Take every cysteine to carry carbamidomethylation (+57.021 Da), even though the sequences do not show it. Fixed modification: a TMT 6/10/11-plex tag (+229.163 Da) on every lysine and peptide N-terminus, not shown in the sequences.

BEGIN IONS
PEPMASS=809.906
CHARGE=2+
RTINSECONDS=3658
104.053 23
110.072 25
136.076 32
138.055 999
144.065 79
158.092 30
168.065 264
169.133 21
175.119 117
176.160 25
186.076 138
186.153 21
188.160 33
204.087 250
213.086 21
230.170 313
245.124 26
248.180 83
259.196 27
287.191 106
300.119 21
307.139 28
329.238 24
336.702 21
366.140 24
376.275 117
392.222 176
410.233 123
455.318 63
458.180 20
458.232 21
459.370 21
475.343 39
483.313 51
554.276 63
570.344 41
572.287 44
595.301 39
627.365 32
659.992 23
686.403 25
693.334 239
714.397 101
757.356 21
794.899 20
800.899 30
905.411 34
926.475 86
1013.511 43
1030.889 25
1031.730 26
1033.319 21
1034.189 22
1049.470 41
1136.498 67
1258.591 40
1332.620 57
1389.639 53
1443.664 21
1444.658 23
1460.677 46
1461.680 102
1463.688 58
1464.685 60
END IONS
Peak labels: 175.12 y1+ +R, 693.33 y6+, 905.41 y8+ +PD, 1049.47 y10+ +GS, 1136.50 y11+ +S, 1332.62 y13+ +PV, 287.19 b1+ +G, 483.31 b3+ +PV, 570.34 b4+ +S, 627.37 b5+ +G, 714.40 b6+ +S, 926.48 b8+ +PD, 1013.51 b9+ +S, 1258.59 b11+ +MN, 158.09 y1-NH3+, 245.12 y2-NH3+, 458.23 y4-NH3+, 259.20 a1+, 455.32 a3+, 686.40 a6+, 800.90 p-H2O++, 300.12 internal SPD, 104.05 immonium M, 230.17 tag ion
Ranked matches:
1. GPVSGSPDSMNVSR (confidence 99%)
Elemental formula: C63[13C]4H112N19[15N]O24S; Theoretical neutral mass: 1617.7984 Da; Share of listed intensity explained: 33%; Backbone bonds with an ion: 9 of 13; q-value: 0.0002; Species: Mus musculus; Neutral mass: 1617.797 Da

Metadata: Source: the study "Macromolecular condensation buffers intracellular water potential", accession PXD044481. The sample under study is from Mus musculus. Sample conditions: material: primary lung fibroblasts; tmt channels: control, hypoosmotic, hyperosmotic, low temperature, high temperature (duplicates) mixed in one run. Peptides were produced with trypsin as the protease. MS2 spectra: HCD, acquired on Q Exactive.